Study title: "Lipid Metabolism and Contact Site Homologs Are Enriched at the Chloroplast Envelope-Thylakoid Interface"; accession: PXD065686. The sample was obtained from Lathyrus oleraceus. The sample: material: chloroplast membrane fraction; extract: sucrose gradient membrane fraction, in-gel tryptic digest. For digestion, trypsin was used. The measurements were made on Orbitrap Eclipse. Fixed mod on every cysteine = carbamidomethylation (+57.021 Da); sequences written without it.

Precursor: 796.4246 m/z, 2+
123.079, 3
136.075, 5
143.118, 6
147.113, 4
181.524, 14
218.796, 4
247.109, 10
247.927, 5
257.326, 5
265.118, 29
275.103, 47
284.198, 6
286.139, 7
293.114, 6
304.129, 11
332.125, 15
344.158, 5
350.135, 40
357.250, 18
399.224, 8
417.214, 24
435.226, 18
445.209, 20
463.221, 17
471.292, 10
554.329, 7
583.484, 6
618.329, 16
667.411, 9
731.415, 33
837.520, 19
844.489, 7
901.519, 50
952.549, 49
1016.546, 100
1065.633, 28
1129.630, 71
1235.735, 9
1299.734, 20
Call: EYGLIDGIIM[Oxidation]NPLK (secure)
Calculated monoisotopic mass: 1590.8327 Da | Precursor mass error: +1.2 ppm | Explained intensity: 87% | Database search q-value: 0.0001 | From protein: ATP-dependent Clp protease proteolytic subunit (KIW84_064407, A0A9D5AB12) | Residues: 295-308
Assignments: 1016.55 y9 | 1129.63 y10 | 901.52 y8 | 952.55 y9-CH4SO | 275.10 b2-H2O | 350.14 b3 | 731.42 y6 | 265.12 a2 | 1065.63 y10-CH4SO | 1299.73 y12 | 445.21 b4-H2O | 837.52 y8-CH4SO | 435.23 a4 | 357.25 y3 | 463.22 b4 | 618.33 y5 | 332.13 b3-H2O | 471.29 y4 | 667.41 y6-CH4SO | 1235.74 y12-CH4SO | 399.22 internal GLID | 554.33 y5-CH4SO | 286.14 internal IDG | 284.20 internal GLI | 293.11 b2 | 136.08 immonium Y | 147.11 y1